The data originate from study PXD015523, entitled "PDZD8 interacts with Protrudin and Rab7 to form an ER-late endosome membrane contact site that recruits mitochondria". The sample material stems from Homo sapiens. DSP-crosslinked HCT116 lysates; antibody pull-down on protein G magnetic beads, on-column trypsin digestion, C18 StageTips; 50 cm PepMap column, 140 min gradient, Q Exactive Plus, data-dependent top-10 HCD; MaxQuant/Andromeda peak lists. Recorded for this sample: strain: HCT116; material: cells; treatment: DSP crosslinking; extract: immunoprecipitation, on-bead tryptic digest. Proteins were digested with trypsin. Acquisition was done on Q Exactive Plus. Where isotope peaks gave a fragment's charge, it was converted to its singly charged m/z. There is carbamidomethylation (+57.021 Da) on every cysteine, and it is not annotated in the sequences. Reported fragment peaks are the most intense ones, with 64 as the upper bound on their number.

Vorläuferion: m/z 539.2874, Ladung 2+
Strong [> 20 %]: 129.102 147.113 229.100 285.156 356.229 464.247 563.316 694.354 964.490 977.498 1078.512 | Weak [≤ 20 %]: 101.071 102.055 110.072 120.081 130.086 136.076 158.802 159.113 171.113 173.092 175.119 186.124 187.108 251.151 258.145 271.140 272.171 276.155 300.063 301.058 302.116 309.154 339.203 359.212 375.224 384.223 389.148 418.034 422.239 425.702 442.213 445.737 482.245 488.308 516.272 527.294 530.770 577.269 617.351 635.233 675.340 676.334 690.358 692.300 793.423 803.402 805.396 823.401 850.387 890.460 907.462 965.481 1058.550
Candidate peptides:
1. IGNVMVTTSR 99%
Modifications: none | Calculated mass: 1076.5648 Da | Explained intensity: 43% | Backbone bonds with an ion: 7 of 9 | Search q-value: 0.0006 | Protein match: Late secretory pathway protein AVL9 homolog (AVL9, Q8NBF6) | Location: 592-601 | Organism: Homo sapiens | Observed mass: 1076.560 Da
Fragment assignments:
171.113: b2
175.119: y1
271.140: internal GNV
285.156: b3
356.229: a4
384.223: b4
464.247: y4
530.770: parent-NH3^2+
563.316: y5
694.354: y6
793.423: y7
907.462: y8
964.490: y9